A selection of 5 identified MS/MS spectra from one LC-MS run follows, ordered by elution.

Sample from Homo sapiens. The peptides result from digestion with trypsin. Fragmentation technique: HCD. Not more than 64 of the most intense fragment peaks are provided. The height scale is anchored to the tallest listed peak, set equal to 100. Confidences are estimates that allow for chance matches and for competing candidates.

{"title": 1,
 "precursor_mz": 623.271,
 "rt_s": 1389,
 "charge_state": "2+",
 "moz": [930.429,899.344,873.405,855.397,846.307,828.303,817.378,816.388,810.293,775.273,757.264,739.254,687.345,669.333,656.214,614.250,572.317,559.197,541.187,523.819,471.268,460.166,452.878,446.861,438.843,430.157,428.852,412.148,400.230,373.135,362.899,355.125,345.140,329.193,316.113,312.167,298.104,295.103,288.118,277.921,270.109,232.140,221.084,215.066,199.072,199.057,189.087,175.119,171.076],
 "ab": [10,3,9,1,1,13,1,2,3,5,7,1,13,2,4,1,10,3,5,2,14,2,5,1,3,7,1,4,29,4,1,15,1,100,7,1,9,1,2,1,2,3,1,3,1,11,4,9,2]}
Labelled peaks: 175.119 y1 | 232.140 y2 | 329.193 y3 | 400.230 y4 | 471.268 y5 | 572.317 y6 | 687.345 y7 | 816.388 y8 | 873.405 y9 | 930.429 y10 | 215.066 b2 | 316.113 b3 | 373.135 b4 | 430.157 b5 | 559.197 b6 | 775.273 b8 | 846.307 b9 | 312.167 y3-NH3 | 669.333 y7-H2O | 855.397 y9-H2O | 298.104 b3-H2O | 355.125 b4-H2O | 412.148 b5-H2O | 541.187 b6-H2O | 656.214 b7-H2O | 757.264 b8-H2O | 828.303 b9-H2O | 899.344 b10-H2O | 288.118 a3 | 345.140 a4
Putative IDs:
#1 (ac)-GDTGGEDTAAPGR (prob. 99%)
Mods: acetylation on the N-terminus
Cleavages seen: 11 of 12
Residues the ladder does not order: G1-D2

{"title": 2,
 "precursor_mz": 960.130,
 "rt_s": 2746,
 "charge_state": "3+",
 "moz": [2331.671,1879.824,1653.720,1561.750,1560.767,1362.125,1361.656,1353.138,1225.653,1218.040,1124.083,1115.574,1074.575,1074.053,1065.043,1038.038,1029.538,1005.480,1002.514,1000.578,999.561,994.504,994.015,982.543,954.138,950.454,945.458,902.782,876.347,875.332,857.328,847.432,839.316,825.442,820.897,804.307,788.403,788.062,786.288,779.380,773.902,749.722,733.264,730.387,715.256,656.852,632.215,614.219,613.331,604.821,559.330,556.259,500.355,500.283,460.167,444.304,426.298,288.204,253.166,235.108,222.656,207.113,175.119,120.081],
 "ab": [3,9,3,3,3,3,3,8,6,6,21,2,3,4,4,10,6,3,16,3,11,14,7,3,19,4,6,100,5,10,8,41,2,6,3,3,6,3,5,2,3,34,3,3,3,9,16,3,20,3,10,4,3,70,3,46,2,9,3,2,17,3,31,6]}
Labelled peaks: 175.119 y1 | 444.304 y3 | 222.656 y3(2+) | 559.330 y4 | 999.561 y8 | 500.283 y8(2+) | 1225.653 y10 | 613.331 y10(2+) | 656.852 y11(2+) | 730.387 y12(2+) | 773.902 y13(2+) | 847.432 y14(2+) | 1002.514 y17(2+) | 1038.038 y18(2+) | 1124.083 y20(2+) | 902.782 y25(3+) | 632.215 b7 | 733.264 b8 | 804.307 b9 | 875.332 b10 | 1653.720 b17 | 1879.824 b19 | 1218.040 b24(2+) | 982.543 y8-NH3 | 604.821 y10-NH3(2+) | 994.015 y17-NH3(2+) | 1029.538 y18-NH3(2+) | 1065.043 y19-NH3(2+) | 1115.574 y20-NH3(2+) | 715.256 b8-H2O | 786.288 b9-H2O | 857.328 b10-H2O | 954.138 precursor-H2O(3+) | 207.113 int. FS-CO | 235.108 int. FS | 556.259 int. PTLED | 120.081 imm. F
Putative IDs:
#1 GDTGGEDTAAPGRFSFSPEPTLEDIRR (prob. 90%)
Mods: none
Cleavages seen: 14 of 26
Residues the ladder does not order: G1-D2, T3-D7, P11-R13, P18-E19, P20-E23, I25-R26

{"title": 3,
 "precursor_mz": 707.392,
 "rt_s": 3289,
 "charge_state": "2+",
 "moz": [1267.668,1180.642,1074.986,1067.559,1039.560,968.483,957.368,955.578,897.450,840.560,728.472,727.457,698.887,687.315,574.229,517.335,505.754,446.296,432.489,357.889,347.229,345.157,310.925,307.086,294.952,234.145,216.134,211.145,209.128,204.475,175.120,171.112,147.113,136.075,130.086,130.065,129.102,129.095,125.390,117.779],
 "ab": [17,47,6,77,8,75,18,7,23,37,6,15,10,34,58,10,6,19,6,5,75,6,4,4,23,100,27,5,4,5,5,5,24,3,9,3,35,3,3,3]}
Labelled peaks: 147.113 y1 | 234.145 y2 | 347.229 y3 | 446.296 y4 | 517.335 y5 | 727.457 y7 | 840.560 y8 | 955.578 y9 | 574.229 b4 | 687.315 b5 | 897.450 b7 | 968.483 b8 | 1067.559 b9 | 1180.642 b10 | 1267.668 b11 | 129.102 y1-H2O | 130.086 y1-NH3 | 216.134 y2-H2O | 1039.560 a9 | 698.887 precursor-NH3(2+) | 171.112 int. AV
Putative IDs:
#1 (carb)-C(cam)RVDLPLAVLSK (prob. 90%)
Mods: carbamylation on the N-terminus and carbamidomethylation on C1
Cleavages seen: 8 of 11
Residues the ladder does not order: C1-V3, P6-L7

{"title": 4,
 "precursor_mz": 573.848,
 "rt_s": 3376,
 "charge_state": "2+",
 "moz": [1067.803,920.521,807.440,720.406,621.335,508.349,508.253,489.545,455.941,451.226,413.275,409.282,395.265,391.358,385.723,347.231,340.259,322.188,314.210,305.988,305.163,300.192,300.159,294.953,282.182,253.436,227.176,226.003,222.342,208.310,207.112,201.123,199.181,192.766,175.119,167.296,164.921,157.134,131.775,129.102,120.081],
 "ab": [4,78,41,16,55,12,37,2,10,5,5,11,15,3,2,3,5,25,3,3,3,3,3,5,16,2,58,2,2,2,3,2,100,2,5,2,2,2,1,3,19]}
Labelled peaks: 175.119 y1 | 322.188 y2 | 451.226 y3 | 508.253 y4 | 621.335 y5 | 720.406 y6 | 807.440 y7 | 920.521 y8 | 227.176 b2 | 340.259 b3 | 305.163 y2-NH3 | 409.282 b4-H2O | 508.349 b5-H2O | 199.181 a2 | 201.123 int. LS | 282.182 int. LSV-H2O | 300.192 int. LSV | 314.210 int. ILS | 413.275 int. ILSV | 120.081 imm. F
Putative IDs:
#1 IILSVIGEFR (prob. 99%)
Mods: none
Cleavages seen: 8 of 9
Residues the ladder does not order: none

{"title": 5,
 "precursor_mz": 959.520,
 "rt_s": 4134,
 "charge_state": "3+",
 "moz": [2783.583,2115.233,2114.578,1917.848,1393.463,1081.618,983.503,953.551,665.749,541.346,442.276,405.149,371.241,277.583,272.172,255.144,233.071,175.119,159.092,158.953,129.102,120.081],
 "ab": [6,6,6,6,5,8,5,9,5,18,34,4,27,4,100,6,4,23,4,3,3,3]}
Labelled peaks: 175.119 y1 | 272.172 y2 | 371.241 y3 | 442.276 y4 | 541.346 y5 | 953.551 y9 | 1081.618 y10 | 255.144 y2-NH3 | 159.092 imm. W
Putative IDs:
#1 PITGTINDLNQQVWTLQGQNLVAVPR with an M+1 precursor (prob. 90%)
Mods: none
Cleavages seen: 7 of 25
Residues the ladder does not order: P1-L16, G18-L21